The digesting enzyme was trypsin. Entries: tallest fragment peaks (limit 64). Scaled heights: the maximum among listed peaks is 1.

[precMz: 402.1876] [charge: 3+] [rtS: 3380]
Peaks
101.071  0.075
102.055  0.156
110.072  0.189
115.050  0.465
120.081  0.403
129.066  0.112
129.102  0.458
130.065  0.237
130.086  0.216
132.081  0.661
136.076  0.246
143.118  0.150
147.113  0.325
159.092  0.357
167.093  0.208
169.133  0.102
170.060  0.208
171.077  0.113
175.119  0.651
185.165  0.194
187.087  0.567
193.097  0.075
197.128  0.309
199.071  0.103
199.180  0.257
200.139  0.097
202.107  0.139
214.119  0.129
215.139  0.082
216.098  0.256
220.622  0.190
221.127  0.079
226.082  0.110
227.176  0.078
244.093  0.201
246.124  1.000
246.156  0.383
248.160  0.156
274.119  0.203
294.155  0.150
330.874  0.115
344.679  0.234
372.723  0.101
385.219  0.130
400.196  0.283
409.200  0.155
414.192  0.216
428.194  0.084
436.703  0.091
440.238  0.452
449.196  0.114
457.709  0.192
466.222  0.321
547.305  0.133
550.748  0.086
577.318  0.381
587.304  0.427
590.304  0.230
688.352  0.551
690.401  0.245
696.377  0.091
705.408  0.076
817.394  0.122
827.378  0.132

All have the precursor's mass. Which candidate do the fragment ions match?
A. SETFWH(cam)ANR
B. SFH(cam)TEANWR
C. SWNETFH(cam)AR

Answer: C

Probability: 90%
Peak labels: 102.06 -> E immonium, 110.07 -> H immonium, 120.08 -> F immonium, 159.09 -> W immonium, 175.12 -> y1, 216.10 -> internal-NE-CO, 220.62 -> y3^2+, 226.08 -> internal-NE-H2O, 244.09 -> internal-NE, 246.12 -> a2, 246.16 -> y2, 274.12 -> b2, 294.16 -> y4^2+, 344.68 -> y5^2+, 400.20 -> y6-H2O^2+, 409.20 -> y6^2+, 440.24 -> y3, 457.71 -> y7-NH3^2+, 466.22 -> y7^2+, 550.75 -> y8-NH3^2+, 587.30 -> y4, 688.35 -> y5, 817.39 -> y6